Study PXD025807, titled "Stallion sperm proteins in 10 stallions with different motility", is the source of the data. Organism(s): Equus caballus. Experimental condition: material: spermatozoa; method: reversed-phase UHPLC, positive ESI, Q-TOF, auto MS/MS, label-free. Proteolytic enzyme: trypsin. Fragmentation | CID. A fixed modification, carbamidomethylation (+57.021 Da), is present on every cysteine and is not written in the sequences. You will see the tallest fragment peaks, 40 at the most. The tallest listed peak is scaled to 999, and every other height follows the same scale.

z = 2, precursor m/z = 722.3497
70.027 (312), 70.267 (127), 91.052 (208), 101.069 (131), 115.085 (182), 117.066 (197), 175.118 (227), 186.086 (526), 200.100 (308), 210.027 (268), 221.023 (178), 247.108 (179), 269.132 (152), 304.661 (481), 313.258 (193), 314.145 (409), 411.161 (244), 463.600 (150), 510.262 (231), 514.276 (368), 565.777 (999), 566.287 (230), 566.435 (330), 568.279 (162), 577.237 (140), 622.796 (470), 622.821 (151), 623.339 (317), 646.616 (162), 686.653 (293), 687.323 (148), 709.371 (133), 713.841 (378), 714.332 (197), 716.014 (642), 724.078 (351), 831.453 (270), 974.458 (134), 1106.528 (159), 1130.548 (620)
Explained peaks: 175.12 y1 +R, 510.26 y4 +TAY, 623.34 y5 +I, 831.45 y7 +HA, 1130.55 y10 +PSD, 565.78 y10 2+, 622.80 y11 2+ +N, 200.10 b3 +AGA, 314.15 b4 +N, 1106.53 b12, 101.07 a2, 713.84 prec-NH3 2+, 411.16 int SDHA
Leading candidate: AGANPSDHAITAYR 90%
Mass error: -3.7 ppm | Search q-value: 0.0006 | From protein: Pyruvate dehydrogenase E1 component subunit alpha (PDHA2, A0A5F5PZG6) | Residues: 155-168